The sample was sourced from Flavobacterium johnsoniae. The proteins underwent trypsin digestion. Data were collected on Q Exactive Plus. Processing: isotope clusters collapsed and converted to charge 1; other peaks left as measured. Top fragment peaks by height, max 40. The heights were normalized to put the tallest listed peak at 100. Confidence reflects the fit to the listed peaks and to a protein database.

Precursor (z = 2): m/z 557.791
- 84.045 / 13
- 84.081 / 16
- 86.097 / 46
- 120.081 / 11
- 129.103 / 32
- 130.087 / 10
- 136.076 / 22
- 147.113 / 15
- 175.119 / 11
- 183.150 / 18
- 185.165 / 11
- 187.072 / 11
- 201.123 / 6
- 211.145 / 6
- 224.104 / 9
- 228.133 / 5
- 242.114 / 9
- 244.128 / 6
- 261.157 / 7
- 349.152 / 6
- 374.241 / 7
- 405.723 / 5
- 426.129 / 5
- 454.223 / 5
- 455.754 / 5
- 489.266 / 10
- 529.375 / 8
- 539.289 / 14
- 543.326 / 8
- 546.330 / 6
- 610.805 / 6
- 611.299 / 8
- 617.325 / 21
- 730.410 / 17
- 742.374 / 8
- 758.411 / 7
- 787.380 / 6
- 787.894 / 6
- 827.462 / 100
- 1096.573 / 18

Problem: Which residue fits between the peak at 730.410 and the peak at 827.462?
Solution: That is a gap of 97.052, so it matches proline (P) (residue mass 97.053).

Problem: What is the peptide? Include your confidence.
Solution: EGTPIQDLNK
How sure: very strong

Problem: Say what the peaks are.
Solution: 147.113: y1 +K, 261.157: y2 +N, 374.241: y3 +L, 489.266: y4 +D, 617.325: y5 +Q, 730.410: y6 +I, 827.462: y7 +P, 187.072: b2 +EG, 129.103: y1-H2O, 130.087: y1-NH3, 244.128: y2-NH3, 405.723: y7-NH3 2+, 455.754: y8-H2O 2+, 183.150: int. PI-CO, 211.145: int. PI, 228.133: int. LN, 84.045: immonium E-H2O, 84.081: immonium K-NH3, 86.097: immonium L/I

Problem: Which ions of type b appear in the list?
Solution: b2.

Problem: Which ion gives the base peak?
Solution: The signal at m/z 827.462 corresponds to y7, namely the last 7 residues (PIQDLNK), charge 1+.

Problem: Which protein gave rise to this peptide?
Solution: Xaa-Pro aminopeptidase (SAMN05444388_103261, A0A1M5KY96), residues 336 to 345.